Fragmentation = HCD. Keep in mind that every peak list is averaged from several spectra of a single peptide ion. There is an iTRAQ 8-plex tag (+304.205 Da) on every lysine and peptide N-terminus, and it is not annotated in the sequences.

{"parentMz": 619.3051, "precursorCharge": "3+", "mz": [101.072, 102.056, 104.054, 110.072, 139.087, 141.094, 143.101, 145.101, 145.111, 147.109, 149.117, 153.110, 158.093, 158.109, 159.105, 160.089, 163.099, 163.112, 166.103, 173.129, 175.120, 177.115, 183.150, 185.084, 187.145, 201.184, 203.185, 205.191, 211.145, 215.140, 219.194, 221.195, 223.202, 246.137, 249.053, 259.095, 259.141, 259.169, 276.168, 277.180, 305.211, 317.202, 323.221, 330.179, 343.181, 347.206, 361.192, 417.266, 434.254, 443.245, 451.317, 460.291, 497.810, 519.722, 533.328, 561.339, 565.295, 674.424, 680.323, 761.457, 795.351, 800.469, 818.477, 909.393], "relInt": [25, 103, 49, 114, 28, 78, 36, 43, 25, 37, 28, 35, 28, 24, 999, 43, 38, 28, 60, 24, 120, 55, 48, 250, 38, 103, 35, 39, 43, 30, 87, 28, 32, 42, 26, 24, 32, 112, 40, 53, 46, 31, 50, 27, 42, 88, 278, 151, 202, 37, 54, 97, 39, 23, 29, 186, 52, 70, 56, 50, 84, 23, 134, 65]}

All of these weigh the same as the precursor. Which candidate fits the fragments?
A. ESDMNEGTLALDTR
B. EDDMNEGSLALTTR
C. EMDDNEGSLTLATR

Answer: C (EMDDNEGSLTLATR). Compare the matched b and y ions: 3 for A, 9 for B and 13 for C.

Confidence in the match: high, 99%
Peak identities: [(102.056, "imm. E"), (104.054, "imm. M"), (158.093, "y1-NH3"), (175.120, "y1"), (259.141, "y2-NH3"), (276.168, "y2"), (305.211, "cleaved tag"), (330.179, "y3-NH3"), (347.206, "y3"), (434.254, "b1"), (460.291, "y4"), (561.339, "y5"), (565.295, "b2"), (674.424, "y6"), (680.323, "b3"), (761.457, "y7"), (795.351, "b4"), (800.469, "y8-H2O"), (818.477, "y8"), (909.393, "b5")]